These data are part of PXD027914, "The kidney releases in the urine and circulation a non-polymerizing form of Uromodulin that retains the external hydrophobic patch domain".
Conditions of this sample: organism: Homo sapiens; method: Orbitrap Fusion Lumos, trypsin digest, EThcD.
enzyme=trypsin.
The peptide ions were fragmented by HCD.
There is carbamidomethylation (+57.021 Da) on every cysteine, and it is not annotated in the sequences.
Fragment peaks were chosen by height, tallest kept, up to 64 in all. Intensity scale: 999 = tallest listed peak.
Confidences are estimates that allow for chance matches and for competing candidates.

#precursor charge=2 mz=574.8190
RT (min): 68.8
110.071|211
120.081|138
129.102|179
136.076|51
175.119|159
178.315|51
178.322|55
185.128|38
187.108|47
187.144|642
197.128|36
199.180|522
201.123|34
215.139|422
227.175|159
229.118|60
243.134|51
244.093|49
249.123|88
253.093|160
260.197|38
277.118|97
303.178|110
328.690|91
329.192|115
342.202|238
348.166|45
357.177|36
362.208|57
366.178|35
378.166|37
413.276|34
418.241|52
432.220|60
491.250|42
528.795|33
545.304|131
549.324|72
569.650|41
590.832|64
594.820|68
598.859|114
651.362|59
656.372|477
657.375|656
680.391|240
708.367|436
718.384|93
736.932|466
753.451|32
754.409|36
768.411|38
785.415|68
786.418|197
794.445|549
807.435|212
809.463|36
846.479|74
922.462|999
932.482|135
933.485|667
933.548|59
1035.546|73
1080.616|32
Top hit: LIDVYIEQR
Conf.: 0.75
Close rivals: LIDVYLEQR, 0.25
The I/L forms fit the peaks equally well.
Observed mass: 1147.623 Da
Fragment annotation (best match):
- 136.076: Imm-Y
- 175.119: y1
- 199.180: a2
- 227.175: b2
- 303.178: y2
- 342.202: b3
- 378.166: internal-DVY
- 432.220: y3
- 545.304: y4
- 708.367: y5
- 807.435: y6
- 922.462: y7
- 1035.546: y8
Probable co-eluting peptide: TLFEPGEVVR, charge 2, m/z 573.81; its peaks: b2 215.139, b3 362.208, b4 491.250, y6 656.372, y7 785.415, y8 932.482